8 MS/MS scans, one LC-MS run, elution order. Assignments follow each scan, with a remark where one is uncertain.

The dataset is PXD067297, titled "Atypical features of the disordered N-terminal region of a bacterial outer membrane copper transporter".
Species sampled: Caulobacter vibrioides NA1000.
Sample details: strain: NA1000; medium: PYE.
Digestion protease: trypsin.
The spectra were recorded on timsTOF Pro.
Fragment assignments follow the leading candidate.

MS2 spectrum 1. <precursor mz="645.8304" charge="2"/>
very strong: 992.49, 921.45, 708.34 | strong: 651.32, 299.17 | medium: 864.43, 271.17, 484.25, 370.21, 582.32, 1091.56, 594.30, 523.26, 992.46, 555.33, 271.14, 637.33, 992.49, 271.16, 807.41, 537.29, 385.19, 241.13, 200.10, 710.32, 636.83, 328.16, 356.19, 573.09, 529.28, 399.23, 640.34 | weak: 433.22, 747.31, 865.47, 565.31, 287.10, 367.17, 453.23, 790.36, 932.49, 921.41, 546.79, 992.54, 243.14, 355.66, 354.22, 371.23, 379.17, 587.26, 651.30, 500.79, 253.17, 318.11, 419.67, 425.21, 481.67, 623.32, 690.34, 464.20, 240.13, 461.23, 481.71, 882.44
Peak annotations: {"y9": 992.49, "y8": 921.45, "b4": 299.17, "a4": 271.17, "b5": 370.21, "precursor-H2O^2+ isotope": 637.33, "int AGA": 200.10, "precursor-H2O^2+": 636.83, "y8^2+": 461.23}
Candidate sequences: {"AVAGARAAFEDGR": 0.35}

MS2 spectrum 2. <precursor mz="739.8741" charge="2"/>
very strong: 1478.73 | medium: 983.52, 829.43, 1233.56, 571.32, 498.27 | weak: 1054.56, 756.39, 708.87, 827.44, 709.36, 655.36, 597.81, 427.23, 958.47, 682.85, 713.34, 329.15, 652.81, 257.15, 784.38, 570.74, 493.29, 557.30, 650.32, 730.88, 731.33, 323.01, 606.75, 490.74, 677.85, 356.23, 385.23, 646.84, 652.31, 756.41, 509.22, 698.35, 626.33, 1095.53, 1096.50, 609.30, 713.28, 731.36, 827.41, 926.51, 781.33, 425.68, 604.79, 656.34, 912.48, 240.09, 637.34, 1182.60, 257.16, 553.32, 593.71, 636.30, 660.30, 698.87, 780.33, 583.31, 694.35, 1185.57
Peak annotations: {"precursor": 1478.73, "y7": 829.43, "b12": 1233.56, "y10^2+": 597.81, "y8": 958.47, "y12^2+": 682.85, "b7": 650.32, "y9": 1095.53, "precursor-NH3^2+": 731.36}
Candidate sequences: {"GGGIVHEPHSFDVK": 0.90}
From protein: Cobalt-zinc-cadmium resistance protein czcB (CCNA_02472, A0A0H3CAR0) | Location: 118-131

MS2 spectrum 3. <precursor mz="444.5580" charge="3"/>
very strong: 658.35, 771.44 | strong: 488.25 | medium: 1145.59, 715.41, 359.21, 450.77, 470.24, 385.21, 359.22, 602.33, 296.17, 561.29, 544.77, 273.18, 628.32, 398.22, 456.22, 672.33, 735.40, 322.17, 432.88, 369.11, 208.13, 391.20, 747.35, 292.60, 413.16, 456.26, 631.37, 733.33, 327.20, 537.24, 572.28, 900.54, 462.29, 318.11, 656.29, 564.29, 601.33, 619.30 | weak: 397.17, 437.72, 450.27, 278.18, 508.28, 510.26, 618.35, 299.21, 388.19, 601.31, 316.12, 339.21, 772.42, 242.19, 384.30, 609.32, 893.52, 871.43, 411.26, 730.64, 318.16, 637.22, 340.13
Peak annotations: {"y6": 658.35, "y7": 771.44, "y4": 488.25, "y10": 1145.59, "y3": 359.21, "y4-H2O": 470.24, "b3": 318.11, "y10-H2O^2+": 564.29, "y5": 601.33, "y8^2+": 450.27, "int KLG": 299.21}
Candidate sequences: {"DAMDKLGLESPR": 0.99}
From protein: Carbamoyl phosphate synthase large chain (carB, Q9A4D6) | Location: 134-145

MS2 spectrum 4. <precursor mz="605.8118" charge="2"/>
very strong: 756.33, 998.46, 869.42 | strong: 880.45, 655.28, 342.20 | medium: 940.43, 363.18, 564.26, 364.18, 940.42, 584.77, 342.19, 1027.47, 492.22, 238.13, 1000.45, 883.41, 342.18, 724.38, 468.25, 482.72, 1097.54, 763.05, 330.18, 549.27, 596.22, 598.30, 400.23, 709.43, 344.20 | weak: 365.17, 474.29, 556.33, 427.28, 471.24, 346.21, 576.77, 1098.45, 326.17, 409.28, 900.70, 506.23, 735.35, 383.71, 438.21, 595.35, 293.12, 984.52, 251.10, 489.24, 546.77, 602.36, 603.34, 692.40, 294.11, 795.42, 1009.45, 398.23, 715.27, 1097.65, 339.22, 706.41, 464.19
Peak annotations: {"y6": 756.33, "y8": 998.46, "y7": 869.42, "y5": 655.28, "b3": 342.20, "y3": 363.18, "y4": 492.22, "y9": 1097.54, "y9^2+": 549.27, "b5": 556.33}
Candidate sequences: {"LVEITYEGMR": 0.99}
From protein: Methionine aminopeptidase (map, A0A0H3C9X3) | Location: 138-147

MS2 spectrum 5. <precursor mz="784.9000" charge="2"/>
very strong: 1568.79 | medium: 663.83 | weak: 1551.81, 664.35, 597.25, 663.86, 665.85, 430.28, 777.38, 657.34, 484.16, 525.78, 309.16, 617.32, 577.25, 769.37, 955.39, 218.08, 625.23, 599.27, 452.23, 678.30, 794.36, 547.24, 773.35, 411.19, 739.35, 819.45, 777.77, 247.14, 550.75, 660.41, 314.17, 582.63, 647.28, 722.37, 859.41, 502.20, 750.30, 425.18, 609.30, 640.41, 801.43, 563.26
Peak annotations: {"precursor": 1568.79, "b6": 597.25, "y4": 430.28, "b10": 955.39, "b4": 411.19}
Candidate sequences: {"PPTDADTAADLALAAR": 0.90}
From protein: Cupin domain transcriptional regulator (CCNA_02073, A0A0H3C8W9) | Location: 2-17

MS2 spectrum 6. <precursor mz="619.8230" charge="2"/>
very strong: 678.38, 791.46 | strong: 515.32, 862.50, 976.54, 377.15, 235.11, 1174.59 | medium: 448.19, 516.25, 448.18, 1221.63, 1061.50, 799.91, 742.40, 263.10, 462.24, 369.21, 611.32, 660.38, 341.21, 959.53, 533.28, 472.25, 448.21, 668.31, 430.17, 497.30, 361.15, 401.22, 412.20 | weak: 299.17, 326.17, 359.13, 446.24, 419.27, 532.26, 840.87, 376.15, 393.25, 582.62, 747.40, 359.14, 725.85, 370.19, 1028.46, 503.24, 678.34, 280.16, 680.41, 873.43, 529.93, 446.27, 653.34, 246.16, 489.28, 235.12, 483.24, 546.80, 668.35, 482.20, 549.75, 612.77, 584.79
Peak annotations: {"y6": 678.38, "y7": 791.46, "y5": 515.32, "y8": 862.50, "y9": 976.54, "b3": 377.15, "a2": 235.11, "b4": 448.18, "b2": 263.10, "int NAIY": 462.24, "int PSLA": 369.21, "precursor-NH3^2+": 611.32, "y6-H2O": 660.38, "y9-NH3": 959.53, "b4-H2O": 430.17, "b3-H2O": 359.13, "int FNAI": 446.24}
Candidate sequences: {"DFNAIYPSLAK": 0.99}
From protein: Acyl-CoA thioesterase I/lysophospholipase (CCNA_01836, A0A0H3C7J0) | Location: 151-161
Apparently also in the isolation window: IM[+15.9949]DPLVIGEEHYTVAR, 3+, precursor 620.31. Ions: y2 246.16, b3 376.15, y4 446.27, y9 1061.50, y10 1174.59

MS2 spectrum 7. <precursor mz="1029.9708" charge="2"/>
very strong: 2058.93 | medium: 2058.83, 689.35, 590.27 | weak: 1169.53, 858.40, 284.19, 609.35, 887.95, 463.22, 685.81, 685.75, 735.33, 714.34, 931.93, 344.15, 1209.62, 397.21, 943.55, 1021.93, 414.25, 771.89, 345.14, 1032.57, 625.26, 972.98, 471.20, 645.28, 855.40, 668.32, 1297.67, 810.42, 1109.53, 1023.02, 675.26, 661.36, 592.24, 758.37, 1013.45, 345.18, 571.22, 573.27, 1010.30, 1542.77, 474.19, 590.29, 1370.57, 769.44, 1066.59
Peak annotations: {"precursor": 2058.93, "b6": 689.35, "y11": 1169.53, "y16^2+": 858.40, "y13^2+": 685.81, "y14^2+": 735.33, "b3": 344.15, "a6": 661.36, "b7-H2O": 758.37, "b5": 590.29, "y13": 1370.57}
Candidate sequences: {"DLDFVVSNPPFHEGGGEDK": 0.60}

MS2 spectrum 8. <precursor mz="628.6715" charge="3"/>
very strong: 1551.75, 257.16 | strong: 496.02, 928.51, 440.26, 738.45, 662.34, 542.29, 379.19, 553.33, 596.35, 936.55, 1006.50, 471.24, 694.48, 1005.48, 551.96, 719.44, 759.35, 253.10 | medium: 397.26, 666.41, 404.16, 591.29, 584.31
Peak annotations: {"b6": 553.33, "b11": 936.55, "y10": 1005.48, "b8-H2O": 719.44, "y7-NH3": 759.35, "b7": 666.41, "y5": 591.29}
Candidate sequences: {"LVTPAALAAAGATNAVDAMR": 0.90}
From protein: Polar localization protein TipN (tipN, A0A0H3C899) | Location: 224-243